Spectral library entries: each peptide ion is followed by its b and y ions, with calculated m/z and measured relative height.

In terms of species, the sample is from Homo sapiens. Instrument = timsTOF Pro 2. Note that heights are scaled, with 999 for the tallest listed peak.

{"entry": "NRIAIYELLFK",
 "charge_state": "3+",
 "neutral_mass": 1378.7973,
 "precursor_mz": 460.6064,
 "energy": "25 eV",
 "Mz": [294.1812, 407.2653, 455.2725, 520.3494, 555.3339, 568.3566, 649.3920, 731.4199, 812.4553],
 "y": [349, 704, 421, 409, 325, 999, 541, 229, 355],
 "annotation": ["y2", "y3", "b4", "y4", "y9++", "b5", "y5", "b6", "y6"]}

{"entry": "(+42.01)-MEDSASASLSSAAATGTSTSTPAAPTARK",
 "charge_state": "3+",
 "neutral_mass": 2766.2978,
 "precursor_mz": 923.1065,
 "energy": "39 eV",
 "Mz": [303.1009, 406.2429, 418.1279, 505.1599, 550.8066, 572.3515, 576.1970, 643.3886, 663.2290, 734.2662, 759.3995, 794.9181, 811.4785, 821.2982, 873.9527, 912.5261, 917.4687, 974.0107, 1017.5267, 1053.0453, 1096.5613, 1132.0798, 1175.5958, 1179.4834, 1233.1094, 1250.5205, 1297.6306],
 "y": [693, 802, 734, 958, 849, 442, 666, 612, 571, 809, 320, 781, 353, 347, 843, 727, 550, 761, 469, 999, 700, 571, 544, 605, 544, 408, 809],
 "annotation": ["b2", "y8++", "b3", "b4", "y11++", "y5", "b5", "y6", "b6", "b7", "y16++", "y17++", "y8", "b8", "y19++", "y9", "y20++", "y21++", "y22++", "y23++", "y24++", "y25++", "y26++", "b12", "y27++", "b13", "y28++"]}

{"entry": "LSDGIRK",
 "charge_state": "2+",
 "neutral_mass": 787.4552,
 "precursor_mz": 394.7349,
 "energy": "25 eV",
 "Mz": [303.2139, 373.1718, 416.2980, 473.3195, 588.3464, 642.3569, 675.3784],
 "y": [168, 216, 131, 267, 636, 245, 999],
 "annotation": ["y2", "b4", "y3", "y4", "y5", "b6", "y6"]}

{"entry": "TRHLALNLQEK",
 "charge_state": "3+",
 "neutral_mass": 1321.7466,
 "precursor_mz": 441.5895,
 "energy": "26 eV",
 "Mz": [254.6532, 258.1561, 276.1554, 290.1717, 346.7137, 372.7162, 395.2150, 403.7352, 404.2140, 508.2990, 517.2980, 579.3362, 631.3409, 692.4202, 744.4250, 806.4631, 815.4622, 919.5472, 928.5462, 1047.6058],
 "y": [427, 202, 236, 599, 524, 168, 999, 284, 584, 449, 292, 872, 786, 460, 266, 217, 296, 161, 34, 168],
 "annotation": ["b4++", "b2", "y2", "b5++", "b6++", "y6++", "b3", "b7++", "y3", "b4", "y4", "b5", "y5", "b6", "y6", "b7", "y7", "b8", "y8", "b9"]}

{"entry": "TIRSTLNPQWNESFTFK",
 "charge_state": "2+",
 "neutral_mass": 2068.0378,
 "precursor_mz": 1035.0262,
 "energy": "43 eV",
 "Mz": [395.2289, 542.2973, 629.3293, 1011.5582, 1283.6055],
 "y": [999, 864, 941, 788, 375],
 "annotation": ["y3", "y4", "y5", "b9", "y10"]}